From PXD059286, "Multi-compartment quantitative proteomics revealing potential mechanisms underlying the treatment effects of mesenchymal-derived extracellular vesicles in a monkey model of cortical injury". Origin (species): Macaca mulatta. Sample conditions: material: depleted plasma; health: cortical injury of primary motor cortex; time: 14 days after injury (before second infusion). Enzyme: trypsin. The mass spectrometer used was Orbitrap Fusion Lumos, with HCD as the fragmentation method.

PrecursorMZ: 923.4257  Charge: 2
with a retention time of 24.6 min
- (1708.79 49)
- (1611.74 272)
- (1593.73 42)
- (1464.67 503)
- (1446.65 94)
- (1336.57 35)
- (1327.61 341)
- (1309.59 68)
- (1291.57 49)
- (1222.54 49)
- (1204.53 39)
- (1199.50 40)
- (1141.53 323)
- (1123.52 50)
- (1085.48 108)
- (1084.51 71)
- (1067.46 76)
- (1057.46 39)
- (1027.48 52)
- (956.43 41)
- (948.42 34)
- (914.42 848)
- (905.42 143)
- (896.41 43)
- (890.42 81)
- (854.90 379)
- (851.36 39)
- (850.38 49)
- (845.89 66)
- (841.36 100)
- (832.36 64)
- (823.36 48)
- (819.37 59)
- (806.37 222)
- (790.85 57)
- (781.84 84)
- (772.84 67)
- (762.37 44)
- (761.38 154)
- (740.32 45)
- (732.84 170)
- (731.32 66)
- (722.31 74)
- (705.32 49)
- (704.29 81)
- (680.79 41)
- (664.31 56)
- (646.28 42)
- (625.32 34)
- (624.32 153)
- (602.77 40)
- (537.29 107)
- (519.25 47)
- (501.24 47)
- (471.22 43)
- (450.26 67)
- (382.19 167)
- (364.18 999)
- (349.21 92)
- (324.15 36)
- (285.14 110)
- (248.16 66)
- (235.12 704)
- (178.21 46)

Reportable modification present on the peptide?
Nope.

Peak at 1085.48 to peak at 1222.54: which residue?
That is a gap of 137.06, so it matches histidine (H) (residue mass 137.06).

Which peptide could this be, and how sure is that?
HPFHWGGHEHSSTTTK - very strong

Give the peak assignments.
* 235.12 = b2
* 248.16 = y2
* 285.14 = int FH
* 324.15 = int HW
* 349.21 = y3
* 364.18 = b3-H2O
* 382.19 = b3
* 450.26 = y4
* 471.22 = int FHW
* 501.24 = b4-H2O
* 519.25 = b4
* 537.29 = y5
* 602.77 = b10-H2O++
* 624.32 = y6
* 646.28 = b11-H2O++
* 664.31 = y12++
* 705.32 = b5
* 732.84 = y13++
* 740.32 = b13-H2O++
* 761.38 = y7
* 790.85 = b14-H2O++
* 806.37 = y14++
* 819.37 = b7
* 845.89 = y15-H2O++
* 850.38 = b15++
* 854.90 = y15++
* 890.42 = y8
* 914.42 = precursor-H2O++
* 956.43 = b8
* 1027.48 = y9
* 1067.46 = b9-H2O
* 1084.51 = y10
* 1085.48 = b9
* 1123.52 = y11-H2O
* 1141.53 = y11
* 1204.53 = b10-H2O
* 1222.54 = b10
* 1309.59 = y12-H2O
* 1327.61 = y12
* 1446.65 = y13-H2O
* 1464.67 = y13
* 1593.73 = y14-H2O
* 1611.74 = y14
* 1708.79 = y15

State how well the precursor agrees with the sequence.
We calculate m/z 923.4244, so the error is +1.4 ppm.

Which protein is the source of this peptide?
Histidine-rich glycoprotein (HRG, F6ZZL9), residues 261 to 276; it is shared, with other genes numbering 1.

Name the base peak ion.
Peak at m/z 364.18, assigned b3-H2O: the first 3 residues (HPF), charge 1+ after loss of water.